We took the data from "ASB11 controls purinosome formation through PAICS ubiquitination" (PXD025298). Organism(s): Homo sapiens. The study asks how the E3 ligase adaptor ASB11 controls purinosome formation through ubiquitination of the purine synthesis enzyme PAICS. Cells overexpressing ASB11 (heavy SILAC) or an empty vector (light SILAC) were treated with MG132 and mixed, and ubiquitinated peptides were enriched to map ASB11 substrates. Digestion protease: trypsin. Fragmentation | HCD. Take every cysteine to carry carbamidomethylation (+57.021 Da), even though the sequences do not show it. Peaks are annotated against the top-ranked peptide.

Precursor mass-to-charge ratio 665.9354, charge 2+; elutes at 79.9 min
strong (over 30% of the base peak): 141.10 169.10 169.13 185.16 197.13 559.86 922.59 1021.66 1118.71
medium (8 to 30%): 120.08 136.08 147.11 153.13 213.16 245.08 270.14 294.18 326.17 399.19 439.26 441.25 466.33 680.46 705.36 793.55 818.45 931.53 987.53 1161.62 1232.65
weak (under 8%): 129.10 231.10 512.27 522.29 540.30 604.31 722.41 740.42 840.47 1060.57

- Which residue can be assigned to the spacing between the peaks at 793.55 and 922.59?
  The match is glutamate (E): gap 129.04, residue mass 129.04.

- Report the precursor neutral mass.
  Using (m/z − 1.00728) × 2, the mass is 1329.856 Da.

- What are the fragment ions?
  153.13,y1 +K(+6)
466.33,y4 +SLL
680.46,y6 +TI
793.55,y7 +I
922.59,y8 +E
1021.66,y9 +V
1118.71,y10 +P
559.86,y10^2+
213.16,b2 +IV
185.16,a2
169.13,VP-CO internal
197.13,VP internal
326.17,PVE internal
439.26,PVEI internal
540.30,PVEIT internal

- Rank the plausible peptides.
  - IVPVEITISLLK(+6) 99%

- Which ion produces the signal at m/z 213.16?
  What appears at m/z 213.16 is b2, namely the first 2 residues (IV), charge 1+.